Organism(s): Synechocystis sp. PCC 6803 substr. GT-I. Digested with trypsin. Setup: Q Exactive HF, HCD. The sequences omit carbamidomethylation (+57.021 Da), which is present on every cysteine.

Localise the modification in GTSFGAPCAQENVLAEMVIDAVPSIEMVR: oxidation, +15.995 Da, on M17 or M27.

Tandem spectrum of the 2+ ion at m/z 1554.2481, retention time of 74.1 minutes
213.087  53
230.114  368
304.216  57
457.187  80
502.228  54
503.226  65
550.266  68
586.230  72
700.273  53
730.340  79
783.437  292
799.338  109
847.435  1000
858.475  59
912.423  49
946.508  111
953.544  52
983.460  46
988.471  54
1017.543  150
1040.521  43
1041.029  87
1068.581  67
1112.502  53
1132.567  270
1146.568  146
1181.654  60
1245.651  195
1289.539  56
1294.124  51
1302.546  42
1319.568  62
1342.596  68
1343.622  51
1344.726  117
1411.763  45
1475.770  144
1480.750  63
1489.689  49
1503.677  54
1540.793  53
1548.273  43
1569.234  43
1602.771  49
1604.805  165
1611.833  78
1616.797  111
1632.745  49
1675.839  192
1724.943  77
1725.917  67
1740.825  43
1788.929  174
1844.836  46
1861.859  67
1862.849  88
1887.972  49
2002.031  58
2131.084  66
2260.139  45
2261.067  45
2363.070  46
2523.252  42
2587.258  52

The signal assigned to y7 at 847.435, y10 at 1132.567 and y11 at 1245.651 is compatible with M27 and not with M17. The residue carrying it is M27: GTSFGAPCAQENVLAEMVIDAVPSIEM[+15.9949]VR.

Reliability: near certain
Assigned peaks: 550.27 y4, 847.44 y7, 946.51 y8, 1017.54 y9, 1132.57 y10, 1245.65 y11, 1344.73 y12, 1475.77 y13, 1604.81 y14, 1675.84 y15, 1788.93 y16, 1887.97 y17, 2002.03 y18, 2131.08 y19, 2587.26 y23, 1294.12 y23++, 1319.57 b13, 1503.68 b15, 1632.75 b16, 1862.85 b18, 2261.07 b22, 783.44 y7-CH4SO, 953.54 y9-CH4SO, 1181.65 y11-CH4SO, 1411.76 y13-CH4SO, 1611.83 y15-CH4SO, 2523.25 y23-CH4SO, 503.23 b6-H2O, 1302.55 b13-NH3, 1844.84 b18-H2O, 457.19 internal PCAQ, 586.23 internal PCAQE, 700.27 internal PCAQEN